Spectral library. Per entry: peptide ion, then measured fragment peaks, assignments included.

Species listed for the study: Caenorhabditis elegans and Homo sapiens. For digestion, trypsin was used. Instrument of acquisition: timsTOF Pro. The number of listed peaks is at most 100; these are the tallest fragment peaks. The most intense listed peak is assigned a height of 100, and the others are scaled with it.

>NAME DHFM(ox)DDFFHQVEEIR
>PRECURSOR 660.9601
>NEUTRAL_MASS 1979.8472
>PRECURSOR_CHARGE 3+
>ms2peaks
	mz 456.244 abund 1
	mz 535.565 abund 1
	mz 546.285 abund 1 y4
	mz 604.730 abund 1 b9^2+
	mz 645.360 abund 3 y5
	mz 655.955 abund 2
	mz 773.412 abund 9 y6
	mz 1313.214 abund 2
	mz 1336.493 abund 3 b10
	mz 1434.666 abund 1 y11
	mz 1569.162 abund 2
	mz 1665.735 abund 4
	mz 1693.669 abund 2 b13
	mz 1728.766 abund 12 y13
	mz 1865.822 abund 3 y14
	mz 1916.874 abund 7
	mz 1945.788 abund 2
	mz 1962.827 abund 11
	mz 1980.851 abund 100 precursor
	mz 1985.848 abund 2
Probability correct: 99%